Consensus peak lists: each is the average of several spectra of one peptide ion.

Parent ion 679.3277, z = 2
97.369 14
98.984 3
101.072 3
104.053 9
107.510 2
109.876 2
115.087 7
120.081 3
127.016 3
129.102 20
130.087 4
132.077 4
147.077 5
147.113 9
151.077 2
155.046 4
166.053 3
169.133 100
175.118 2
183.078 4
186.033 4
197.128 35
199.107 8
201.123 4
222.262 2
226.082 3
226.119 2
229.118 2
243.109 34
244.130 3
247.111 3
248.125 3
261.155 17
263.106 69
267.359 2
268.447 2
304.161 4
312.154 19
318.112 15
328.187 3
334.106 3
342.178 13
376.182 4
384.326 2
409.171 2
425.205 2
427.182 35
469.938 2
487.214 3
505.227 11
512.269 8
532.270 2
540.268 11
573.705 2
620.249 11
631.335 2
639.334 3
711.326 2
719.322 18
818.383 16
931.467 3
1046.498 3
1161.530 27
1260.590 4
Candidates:
1) PVDDIVVDEDNK	99%
Chemical formula: C57H92N14O24
Explained intensity: 60%
Stretches of unproven order: none
Annotated peaks: 169.13 is a2 | 427.18 is b4 | 197.13 is b2 | 1161.53 is y10 | 129.10 is y1-H2O | 312.15 is b3 | 719.32 is y6 | 261.16 is y2 | 818.38 is y7 | 620.25 is y5 | 505.23 is y4 | 540.27 is b5 | 147.11 is y1 | 512.27 is a5 | 376.18 is y3 | 1260.59 is y11 | 201.12 is int. DI-CO | 130.09 is y1-NH3 | 1046.50 is y9 | 931.47 is y8 | 244.13 is y2-NH3 | 328.19 is int. DIV | 639.33 is b6 | 487.21 is y4-H2O | 409.17 is b4-H2O | 229.12 is int. DI

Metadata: The sample is from Escherichia coli. The data were collected using HCD fragmentation.